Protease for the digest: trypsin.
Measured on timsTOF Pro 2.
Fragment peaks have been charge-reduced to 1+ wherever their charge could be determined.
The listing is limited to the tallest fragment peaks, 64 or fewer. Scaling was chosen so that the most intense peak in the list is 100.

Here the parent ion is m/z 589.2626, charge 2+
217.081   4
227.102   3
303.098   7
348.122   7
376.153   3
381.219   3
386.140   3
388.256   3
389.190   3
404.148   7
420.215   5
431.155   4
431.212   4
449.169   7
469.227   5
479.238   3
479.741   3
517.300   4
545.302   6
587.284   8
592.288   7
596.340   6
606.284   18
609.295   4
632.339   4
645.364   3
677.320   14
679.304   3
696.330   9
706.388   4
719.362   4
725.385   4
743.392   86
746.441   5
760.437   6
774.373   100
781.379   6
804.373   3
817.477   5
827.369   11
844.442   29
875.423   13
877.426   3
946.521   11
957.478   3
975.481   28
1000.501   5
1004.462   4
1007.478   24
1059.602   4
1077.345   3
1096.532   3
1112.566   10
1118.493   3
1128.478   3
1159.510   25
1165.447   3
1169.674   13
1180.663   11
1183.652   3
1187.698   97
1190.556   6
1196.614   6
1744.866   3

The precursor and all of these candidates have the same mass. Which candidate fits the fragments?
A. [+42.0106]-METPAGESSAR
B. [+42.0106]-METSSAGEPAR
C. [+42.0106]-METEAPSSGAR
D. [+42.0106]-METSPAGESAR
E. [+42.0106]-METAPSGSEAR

A, [+42.0106]-METPAGESSAR.

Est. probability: 0.99
Assignments: 303.098 is b2, 376.153 is a3, 386.140 is b3-H2O, 404.148 is b3, 420.215 is y4, 606.284 is y6, 677.320 is y7, 774.373 is y8, 875.423 is y9, 1004.462 is y10